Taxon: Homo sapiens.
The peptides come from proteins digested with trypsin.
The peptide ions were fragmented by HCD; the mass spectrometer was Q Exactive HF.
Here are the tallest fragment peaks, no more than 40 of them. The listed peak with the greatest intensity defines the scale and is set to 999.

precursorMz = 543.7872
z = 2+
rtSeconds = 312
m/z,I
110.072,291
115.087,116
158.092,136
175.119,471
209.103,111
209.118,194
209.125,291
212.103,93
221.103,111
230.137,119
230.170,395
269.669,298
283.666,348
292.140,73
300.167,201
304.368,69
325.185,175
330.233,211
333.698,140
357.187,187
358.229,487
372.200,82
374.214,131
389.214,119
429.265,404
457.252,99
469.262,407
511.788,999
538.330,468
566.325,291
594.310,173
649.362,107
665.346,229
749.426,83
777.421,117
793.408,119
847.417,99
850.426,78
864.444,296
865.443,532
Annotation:
y1: 175.119
y3: 374.214
b1: 358.229
b2: 429.265
b3: 566.325
b4++: 357.187
y1-NH3: 158.092
y4-CH4SO: 457.252
y5-CH4SO: 594.310
y6-CH4SO: 665.346
b4-CH4SO: 649.362
b5-CH4SO: 777.421
a1: 330.233
a3: 538.330
precursor-CH4SO++: 511.788
Imm-H: 110.072
intact tag: 230.170
Proposed sequence: [TMT6plex]-QAHM[Oxidation]QAR [confident]
Mods: a TMT 6/10/11-plex tag on the N-terminus and oxidation on M4; Calculated mass: 1085.5603 Da; Matched intensity: 56%; From protein: Dipeptidyl peptidase 3 (DPP3, Q9NY33); Protein's organism: Homo sapiens; Neutral mass: 1085.560 Da; Order not shown by the fragments: Q5-A6